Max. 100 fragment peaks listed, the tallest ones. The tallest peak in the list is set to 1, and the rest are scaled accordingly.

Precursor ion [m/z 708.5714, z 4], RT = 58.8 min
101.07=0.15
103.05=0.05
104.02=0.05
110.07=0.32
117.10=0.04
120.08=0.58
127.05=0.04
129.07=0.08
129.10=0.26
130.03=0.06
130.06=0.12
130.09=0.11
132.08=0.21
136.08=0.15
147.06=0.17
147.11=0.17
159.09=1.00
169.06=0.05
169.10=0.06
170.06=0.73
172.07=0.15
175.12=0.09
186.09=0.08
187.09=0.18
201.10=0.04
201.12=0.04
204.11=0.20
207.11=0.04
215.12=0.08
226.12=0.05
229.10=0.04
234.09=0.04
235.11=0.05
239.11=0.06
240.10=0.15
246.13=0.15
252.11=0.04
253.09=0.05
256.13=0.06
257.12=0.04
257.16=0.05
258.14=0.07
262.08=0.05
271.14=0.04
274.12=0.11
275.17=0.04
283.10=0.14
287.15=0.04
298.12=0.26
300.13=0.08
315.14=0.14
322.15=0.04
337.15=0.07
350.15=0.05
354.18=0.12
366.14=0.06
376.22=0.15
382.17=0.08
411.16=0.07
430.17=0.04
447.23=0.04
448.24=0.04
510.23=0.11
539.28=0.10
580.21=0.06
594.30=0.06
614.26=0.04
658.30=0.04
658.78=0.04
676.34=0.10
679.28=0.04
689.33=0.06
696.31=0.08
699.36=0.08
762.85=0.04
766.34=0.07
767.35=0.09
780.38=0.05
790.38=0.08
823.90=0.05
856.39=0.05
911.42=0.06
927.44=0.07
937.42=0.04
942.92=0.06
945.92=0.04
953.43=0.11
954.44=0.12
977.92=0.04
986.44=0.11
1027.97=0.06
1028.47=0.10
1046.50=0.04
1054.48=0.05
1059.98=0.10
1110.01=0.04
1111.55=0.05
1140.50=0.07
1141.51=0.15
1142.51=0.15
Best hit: WQQGNVFSC(+71.04)SVM(+15.99)HEALHNHYTQK
How sure: moderate
Ion assignments:
147.11 → y1
275.17 → y2
376.22 → y3
539.28 → y4
676.34 → y5
226.12 → y5^3
790.38 → y6
927.44 → y7
1111.55 → y9
689.33 → y11^2
762.85 → y12^2
942.92 → y15^2
986.44 → y16^2
1059.98 → y17^2
315.14 → b2
614.26 → b5
129.10 → y1-18
130.09 → y1-17
257.16 → y2-18
258.14 → y2-17
954.44 → y16-64^2
977.92 → y16-17^2
1027.97 → y17-64^2
298.12 → b2-17
696.31 → b6-17
287.15 → a2
271.14 → internal GNV
300.13 → internal QGN
101.07 → immonium Q
110.07 → immonium H
120.08 → immonium F
136.08 → immonium Y
159.09 → immonium W
1028.47 → y17-64^2 13C

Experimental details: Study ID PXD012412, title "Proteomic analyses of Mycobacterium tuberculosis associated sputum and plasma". Organisms in this study: Mycobacterium tuberculosis and Homo sapiens. Conditions of this sample: extract: FASP tryptic digest. Proteolysis: trypsin. Note that the data were acquired on Q Exactive with HCD fragmentation.